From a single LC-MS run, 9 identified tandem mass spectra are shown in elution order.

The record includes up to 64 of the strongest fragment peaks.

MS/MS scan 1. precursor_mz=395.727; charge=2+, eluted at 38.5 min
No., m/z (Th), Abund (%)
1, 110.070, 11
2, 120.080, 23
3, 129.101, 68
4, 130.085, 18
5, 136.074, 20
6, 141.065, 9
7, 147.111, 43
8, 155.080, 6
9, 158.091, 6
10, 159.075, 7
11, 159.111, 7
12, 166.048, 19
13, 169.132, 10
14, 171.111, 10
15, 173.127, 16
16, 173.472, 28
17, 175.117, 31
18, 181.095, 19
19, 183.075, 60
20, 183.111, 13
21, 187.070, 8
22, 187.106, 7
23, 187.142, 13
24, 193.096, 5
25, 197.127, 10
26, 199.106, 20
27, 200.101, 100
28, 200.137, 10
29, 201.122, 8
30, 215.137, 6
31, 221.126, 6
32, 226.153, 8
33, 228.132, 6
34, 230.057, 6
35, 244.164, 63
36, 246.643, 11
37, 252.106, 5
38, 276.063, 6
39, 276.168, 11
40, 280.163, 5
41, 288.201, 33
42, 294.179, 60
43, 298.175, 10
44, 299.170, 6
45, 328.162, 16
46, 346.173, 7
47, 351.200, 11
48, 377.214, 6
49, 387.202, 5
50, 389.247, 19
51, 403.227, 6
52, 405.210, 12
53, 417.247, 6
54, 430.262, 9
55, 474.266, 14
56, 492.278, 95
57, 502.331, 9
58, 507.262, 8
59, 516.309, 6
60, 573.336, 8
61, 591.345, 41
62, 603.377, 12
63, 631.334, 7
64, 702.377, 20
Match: AQVPTFK
Conf.: 0.95
Lower-ranked matches: -
Peak assignments:
y1	147.111
y2	294.179
y4	492.278
y4 2+	246.643
y5	591.345
b2	200.101
b3	299.170
y1-H2O	129.101
y1-NH3	130.085
y2-H2O	276.168
y3-H2O	377.214
y4-H2O	474.266
y5-H2O	573.336
y6-NH3	702.377
y6-H2O 2+	351.200
b2-NH3	183.075
internal VP-CO	169.132
internal PT-CO	171.111
internal PT-H2O	181.095
internal VP	197.127
internal PT	199.106
internal QV-CO	200.137
internal QV	228.132
internal VPT-H2O	280.163
internal VPT	298.175
internal PTF-H2O	328.162
internal PTF	346.173
F immonium	120.080

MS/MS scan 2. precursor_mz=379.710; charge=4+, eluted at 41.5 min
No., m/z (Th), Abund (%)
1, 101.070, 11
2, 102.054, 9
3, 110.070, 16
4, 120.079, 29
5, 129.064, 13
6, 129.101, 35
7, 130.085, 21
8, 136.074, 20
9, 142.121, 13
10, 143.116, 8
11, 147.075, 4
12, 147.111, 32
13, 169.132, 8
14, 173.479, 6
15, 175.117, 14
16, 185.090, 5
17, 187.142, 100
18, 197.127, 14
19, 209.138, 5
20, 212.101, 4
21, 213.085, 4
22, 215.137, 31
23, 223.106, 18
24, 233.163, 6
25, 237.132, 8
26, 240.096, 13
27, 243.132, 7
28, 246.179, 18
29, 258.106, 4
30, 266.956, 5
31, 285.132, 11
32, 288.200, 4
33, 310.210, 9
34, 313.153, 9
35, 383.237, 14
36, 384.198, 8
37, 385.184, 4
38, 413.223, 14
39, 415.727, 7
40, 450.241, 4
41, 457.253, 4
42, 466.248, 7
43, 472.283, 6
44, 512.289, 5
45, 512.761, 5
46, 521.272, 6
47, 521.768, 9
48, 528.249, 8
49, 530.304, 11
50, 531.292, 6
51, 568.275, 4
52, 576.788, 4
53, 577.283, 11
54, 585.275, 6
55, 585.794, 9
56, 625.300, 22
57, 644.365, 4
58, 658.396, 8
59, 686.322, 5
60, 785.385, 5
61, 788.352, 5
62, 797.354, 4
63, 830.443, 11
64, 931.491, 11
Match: ITLEQTGDKFHVK
Conf.: 0.99
Lower-ranked matches: -
Peak assignments:
y1	147.111
y2	246.179
y3	383.237
y4	530.304
y5	658.396
y7	830.443
y7 2+	415.727
y8	931.491
y8 2+	466.248
b2	215.137
y1-H2O	129.101
y1-NH3	130.085
y9-H2O 2+	521.272
y9-NH3 2+	521.768
y10-H2O 2+	585.794
b2-H2O	197.127
b3-H2O	310.210
a2	187.142
internal HV-CO	209.138
internal HV	237.132
internal EQ-H2O	240.096
internal LE	243.132
internal EQ	258.106
internal FH	285.132
internal FHV	384.198
internal KFH	413.223
internal DKFH	528.249
Q immonium	101.070
E immonium	102.054
H immonium	110.070
F immonium	120.079

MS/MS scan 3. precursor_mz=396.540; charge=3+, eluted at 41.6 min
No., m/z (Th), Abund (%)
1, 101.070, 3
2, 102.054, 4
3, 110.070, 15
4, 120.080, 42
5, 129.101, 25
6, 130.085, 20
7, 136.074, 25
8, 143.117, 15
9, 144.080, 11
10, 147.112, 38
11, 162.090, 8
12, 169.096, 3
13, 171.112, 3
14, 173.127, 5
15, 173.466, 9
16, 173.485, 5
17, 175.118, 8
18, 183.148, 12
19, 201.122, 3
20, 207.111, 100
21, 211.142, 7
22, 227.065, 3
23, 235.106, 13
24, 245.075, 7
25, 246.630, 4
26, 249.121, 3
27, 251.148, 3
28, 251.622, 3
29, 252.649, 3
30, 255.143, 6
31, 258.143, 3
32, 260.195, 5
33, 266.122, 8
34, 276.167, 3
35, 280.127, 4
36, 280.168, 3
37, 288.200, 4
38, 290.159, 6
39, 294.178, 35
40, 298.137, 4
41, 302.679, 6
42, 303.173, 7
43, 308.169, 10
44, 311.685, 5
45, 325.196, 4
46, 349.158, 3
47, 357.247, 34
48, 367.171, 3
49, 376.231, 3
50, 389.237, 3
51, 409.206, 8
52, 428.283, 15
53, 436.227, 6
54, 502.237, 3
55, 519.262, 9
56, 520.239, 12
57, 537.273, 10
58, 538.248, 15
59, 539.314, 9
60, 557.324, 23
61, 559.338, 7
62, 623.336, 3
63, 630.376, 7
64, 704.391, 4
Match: GLHQTIEDFK
Conf.: 0.99
Lower-ranked matches: -
Peak assignments:
y1	147.112
y2	294.178
y3	409.206
y4	538.248
b2	171.112
b3	308.169
b4	436.227
b5	537.273
y1-H2O	129.101
y1-NH3	130.085
y2-H2O	276.167
y4-H2O	520.239
b3-H2O	290.159
b5-H2O	519.262
a2	143.117
internal HQT-H2O	349.158
internal HQT	367.171
Q immonium	101.070
E immonium	102.054
H immonium	110.070
F immonium	120.080

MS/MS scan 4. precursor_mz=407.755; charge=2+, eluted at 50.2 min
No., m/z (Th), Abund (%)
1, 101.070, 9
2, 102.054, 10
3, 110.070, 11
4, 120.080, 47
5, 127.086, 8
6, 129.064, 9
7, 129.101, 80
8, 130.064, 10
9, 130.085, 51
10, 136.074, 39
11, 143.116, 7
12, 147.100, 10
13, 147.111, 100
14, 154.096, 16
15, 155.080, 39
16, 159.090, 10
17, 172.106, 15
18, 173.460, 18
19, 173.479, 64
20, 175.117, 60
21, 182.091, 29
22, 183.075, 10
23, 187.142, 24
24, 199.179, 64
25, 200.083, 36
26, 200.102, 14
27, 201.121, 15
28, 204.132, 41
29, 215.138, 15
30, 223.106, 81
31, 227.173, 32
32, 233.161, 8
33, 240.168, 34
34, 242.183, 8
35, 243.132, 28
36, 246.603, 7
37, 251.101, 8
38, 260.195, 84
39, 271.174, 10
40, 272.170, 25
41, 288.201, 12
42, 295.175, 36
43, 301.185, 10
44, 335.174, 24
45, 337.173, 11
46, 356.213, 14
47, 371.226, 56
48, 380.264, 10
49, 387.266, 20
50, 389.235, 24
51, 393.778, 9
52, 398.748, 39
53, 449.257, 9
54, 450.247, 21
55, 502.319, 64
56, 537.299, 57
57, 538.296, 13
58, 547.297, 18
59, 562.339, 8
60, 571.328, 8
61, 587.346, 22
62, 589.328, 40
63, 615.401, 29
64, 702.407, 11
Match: QALLEIK
Conf.: 0.98
Lower-ranked matches: -
Peak assignments:
y1	147.111
y2	260.195
y3	389.235
y4	502.319
y5	615.401
b2	200.102
y1-H2O	129.101
y1-NH3	130.085
y2-H2O	242.183
y3-H2O	371.226
b2-H2O	182.091
b2-NH3	183.075
b3-H2O	295.175
b5-H2O	537.299
a1	101.070
a2	172.106
prec-H2O 2+	398.748
internal LLE	356.213
E immonium	102.054

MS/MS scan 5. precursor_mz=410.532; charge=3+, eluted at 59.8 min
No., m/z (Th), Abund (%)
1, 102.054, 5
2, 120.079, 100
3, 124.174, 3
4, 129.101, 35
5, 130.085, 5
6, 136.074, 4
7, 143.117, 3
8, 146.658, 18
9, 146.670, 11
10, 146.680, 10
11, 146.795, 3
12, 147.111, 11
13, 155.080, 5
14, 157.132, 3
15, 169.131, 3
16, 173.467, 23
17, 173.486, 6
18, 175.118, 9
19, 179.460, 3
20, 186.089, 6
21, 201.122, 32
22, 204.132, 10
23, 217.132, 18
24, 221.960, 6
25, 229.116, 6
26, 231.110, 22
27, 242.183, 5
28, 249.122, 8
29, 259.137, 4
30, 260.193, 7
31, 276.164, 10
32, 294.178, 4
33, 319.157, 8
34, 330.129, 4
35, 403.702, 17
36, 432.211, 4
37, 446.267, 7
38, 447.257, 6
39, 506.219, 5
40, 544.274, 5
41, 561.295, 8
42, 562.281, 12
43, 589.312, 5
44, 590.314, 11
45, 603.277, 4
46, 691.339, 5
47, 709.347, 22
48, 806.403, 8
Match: EFFPFDKDGK
Conf.: 0.99
Lower-ranked matches: -
Peak assignments:
y1	147.111
y2	204.132
y3	319.157
y4	447.257
y5	562.281
y6	709.347
y7	806.403
y7 2+	403.702
y1-H2O	129.101
y1-NH3	130.085
y5-H2O	544.274
y6-H2O	691.339
a1	102.054
a2	249.122
internal FDKD	506.219
internal PFDKD	603.277
F immonium	120.079

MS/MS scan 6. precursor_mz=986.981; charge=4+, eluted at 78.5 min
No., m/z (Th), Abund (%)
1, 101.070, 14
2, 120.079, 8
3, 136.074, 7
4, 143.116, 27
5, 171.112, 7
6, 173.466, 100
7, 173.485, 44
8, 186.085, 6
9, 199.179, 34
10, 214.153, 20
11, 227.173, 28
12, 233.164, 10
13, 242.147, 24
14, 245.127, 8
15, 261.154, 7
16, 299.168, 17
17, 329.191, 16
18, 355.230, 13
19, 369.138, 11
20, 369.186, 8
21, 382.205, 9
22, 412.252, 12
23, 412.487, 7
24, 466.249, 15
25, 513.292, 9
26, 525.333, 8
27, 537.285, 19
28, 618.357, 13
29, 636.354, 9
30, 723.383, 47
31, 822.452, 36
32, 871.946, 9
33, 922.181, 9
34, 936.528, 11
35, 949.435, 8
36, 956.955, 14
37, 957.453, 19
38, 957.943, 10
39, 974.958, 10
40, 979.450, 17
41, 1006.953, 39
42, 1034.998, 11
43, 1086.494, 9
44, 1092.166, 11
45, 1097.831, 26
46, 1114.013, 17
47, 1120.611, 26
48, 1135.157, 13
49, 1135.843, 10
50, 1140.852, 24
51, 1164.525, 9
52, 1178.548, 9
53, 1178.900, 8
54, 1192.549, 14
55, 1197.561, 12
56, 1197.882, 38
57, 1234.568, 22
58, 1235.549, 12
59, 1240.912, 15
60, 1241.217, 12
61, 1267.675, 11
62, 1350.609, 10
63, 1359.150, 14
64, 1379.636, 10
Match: LLQGLEPDRPPGEDGGSGTGVGDETNEFGQLVSVAHGPR
Conf.: 0.90
Lower-ranked matches: -
Peak assignments:
y3	329.191
y4	466.249
y5	537.285
y6	636.354
y7	723.383
y8	822.452
y11	1120.611
y12	1267.675
y18 2+	956.955
y20 2+	1034.998
y33 3+	1097.831
y34 3+	1140.852
y35 3+	1178.548
y36 3+	1197.561
b2	227.173
b3	355.230
b4	412.252
b5	525.333
a2	199.179
internal LQG	299.168
internal PDR	369.186
Q immonium	101.070
F immonium	120.079
y18 2+ M+1	957.453

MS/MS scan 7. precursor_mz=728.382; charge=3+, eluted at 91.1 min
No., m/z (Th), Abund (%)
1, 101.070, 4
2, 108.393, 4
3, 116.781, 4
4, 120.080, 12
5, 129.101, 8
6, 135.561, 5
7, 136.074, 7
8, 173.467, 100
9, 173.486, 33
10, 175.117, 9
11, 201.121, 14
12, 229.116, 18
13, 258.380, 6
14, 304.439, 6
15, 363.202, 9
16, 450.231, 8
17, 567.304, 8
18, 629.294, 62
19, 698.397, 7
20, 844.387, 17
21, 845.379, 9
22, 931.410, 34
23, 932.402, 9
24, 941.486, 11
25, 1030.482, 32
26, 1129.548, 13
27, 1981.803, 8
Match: EVLGSVLDQIVVSSQPNGADR
Conf.: 0.90
Lower-ranked matches: -
Peak assignments:
y1	175.117
y6	629.294
y8	844.387
y9	931.410
y10	1030.482
y11	1129.548
b2	229.116
b7	698.397
b9	941.486
b6-H2O	567.304
a2	201.121
Q immonium	101.070

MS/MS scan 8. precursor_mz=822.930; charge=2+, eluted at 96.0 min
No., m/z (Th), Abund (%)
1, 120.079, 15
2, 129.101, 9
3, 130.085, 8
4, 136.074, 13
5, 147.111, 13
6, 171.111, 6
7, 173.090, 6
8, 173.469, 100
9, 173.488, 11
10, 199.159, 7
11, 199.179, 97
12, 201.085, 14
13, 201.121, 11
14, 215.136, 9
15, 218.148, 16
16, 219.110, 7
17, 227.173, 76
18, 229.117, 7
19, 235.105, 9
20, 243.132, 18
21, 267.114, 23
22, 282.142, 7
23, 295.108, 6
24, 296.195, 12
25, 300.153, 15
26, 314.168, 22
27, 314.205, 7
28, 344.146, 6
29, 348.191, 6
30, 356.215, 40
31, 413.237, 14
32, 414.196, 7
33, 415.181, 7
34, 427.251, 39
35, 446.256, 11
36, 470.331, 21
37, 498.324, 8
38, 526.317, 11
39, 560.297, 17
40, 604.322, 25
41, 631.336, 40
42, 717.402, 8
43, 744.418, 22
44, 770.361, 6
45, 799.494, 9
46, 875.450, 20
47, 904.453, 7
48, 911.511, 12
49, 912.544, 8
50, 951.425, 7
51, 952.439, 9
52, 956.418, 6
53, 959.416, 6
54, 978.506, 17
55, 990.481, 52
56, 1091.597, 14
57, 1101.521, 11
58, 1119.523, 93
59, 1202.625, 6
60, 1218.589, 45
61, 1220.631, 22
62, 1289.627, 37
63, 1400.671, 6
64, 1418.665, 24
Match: LLEAVEDMLANDIAK
Conf.: 0.99
Lower-ranked matches: -
Peak assignments:
y1	147.111
y2	218.148
y4	446.256
y5	560.297
y6	631.336
y7	744.418
y8	875.450
y9	990.481
y10	1119.523
y11	1218.589
y12	1289.627
y13	1418.665
b2	227.173
b3	356.215
b4	427.251
b5	526.317
y1-H2O	129.101
y1-NH3	130.085
y2-NH3	201.121
y3-NH3	314.205
y10-H2O	1101.521
y13-H2O	1400.671
a2	199.179
a5	498.324
internal AV	171.111
internal EA-CO	173.090
internal EA	201.085
internal LE-CO	215.136
internal VE	229.117
internal LE	243.132
internal EAV-H2O	282.142
internal EAV	300.153
internal LEA	314.168
internal LEAV	413.237
internal LAND	414.196
internal AVED	415.181

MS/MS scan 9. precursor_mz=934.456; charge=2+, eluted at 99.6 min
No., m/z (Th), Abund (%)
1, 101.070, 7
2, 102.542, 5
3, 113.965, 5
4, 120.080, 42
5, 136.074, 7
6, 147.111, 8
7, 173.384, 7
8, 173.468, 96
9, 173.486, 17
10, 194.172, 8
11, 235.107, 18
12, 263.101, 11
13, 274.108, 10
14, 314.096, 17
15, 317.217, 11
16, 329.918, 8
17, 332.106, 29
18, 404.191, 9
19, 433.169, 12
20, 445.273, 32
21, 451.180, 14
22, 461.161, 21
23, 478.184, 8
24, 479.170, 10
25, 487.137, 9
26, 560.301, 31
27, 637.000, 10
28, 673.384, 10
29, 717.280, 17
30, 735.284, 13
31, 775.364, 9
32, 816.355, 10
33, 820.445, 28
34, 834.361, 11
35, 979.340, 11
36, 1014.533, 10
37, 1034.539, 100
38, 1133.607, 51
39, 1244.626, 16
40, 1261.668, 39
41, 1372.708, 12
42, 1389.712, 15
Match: ESDFQQVVDFIDQGIK
Conf.: 0.99
Lower-ranked matches: -
Peak assignments:
y1	147.111
y3	317.217
y4	445.273
y5	560.301
y6	673.384
y7	820.445
y9	1034.539
y10	1133.607
y11	1261.668
y12	1389.712
b3	332.106
b4	479.170
b6	735.284
b7	834.361
y11-NH3	1244.626
y12-NH3	1372.708
b3-H2O	314.096
b4-H2O	461.161
b6-H2O	717.280
b7-H2O	816.355
a4	451.180
internal DF-CO	235.107
internal DF	263.101
internal FQQ	404.191
Q immonium	101.070
F immonium	120.080

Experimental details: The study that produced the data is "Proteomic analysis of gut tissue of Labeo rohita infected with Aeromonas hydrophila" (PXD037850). Source species: Labeo rohita. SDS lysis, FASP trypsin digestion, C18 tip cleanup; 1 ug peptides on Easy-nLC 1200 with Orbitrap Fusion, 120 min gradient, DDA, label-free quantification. The digestion used trypsin. Spectra from Orbitrap Fusion, fragmentation method HCD.